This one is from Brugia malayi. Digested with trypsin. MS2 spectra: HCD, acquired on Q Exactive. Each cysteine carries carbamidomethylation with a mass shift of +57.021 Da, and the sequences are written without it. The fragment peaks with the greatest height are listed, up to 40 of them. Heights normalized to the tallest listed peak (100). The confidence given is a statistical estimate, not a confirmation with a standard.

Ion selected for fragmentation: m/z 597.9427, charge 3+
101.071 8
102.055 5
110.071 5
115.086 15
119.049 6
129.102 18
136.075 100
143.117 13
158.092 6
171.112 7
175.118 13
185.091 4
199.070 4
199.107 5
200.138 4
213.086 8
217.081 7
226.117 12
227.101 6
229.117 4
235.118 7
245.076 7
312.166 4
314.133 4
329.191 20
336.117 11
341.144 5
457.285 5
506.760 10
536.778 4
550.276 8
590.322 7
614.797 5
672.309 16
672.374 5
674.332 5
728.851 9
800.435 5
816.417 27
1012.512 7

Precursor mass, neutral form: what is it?
The expression (m/z − 1.00728) × 3 evaluates to 1790.806 Da.

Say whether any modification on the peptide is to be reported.
None.

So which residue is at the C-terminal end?
Arginine, i.e. R.

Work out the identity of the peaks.
- y(1), 175.118
- y(3), 329.191
- y(4), 457.285
- y(6), 672.374
- y(7), 800.435
- y(9), 1012.512
- y(9)++, 506.760
- y(10)++, 550.276
- y(11)++, 614.797
- y(12)++, 672.309
- y(13)++, 728.851
- b(3), 336.117
- y(1)-NH3, 158.092
- y(3)-NH3, 312.166
- internal-SP, 185.091
- internal-ES-H2O, 199.070
- internal-PD, 213.086
- internal-ES, 217.081
- internal-ID, 229.117
- internal-DE, 245.076
- internal-ESP, 314.133
- internal-PDQ, 341.144
- imm(Q), 101.071
- imm(E), 102.055
- imm(Y), 136.075

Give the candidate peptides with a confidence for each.
DGYIDESPDQSQKPGR
Estimated probability: 99%

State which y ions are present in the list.
y1, y3, y4, y6, y7, y9, y10, y11, y12 and y13.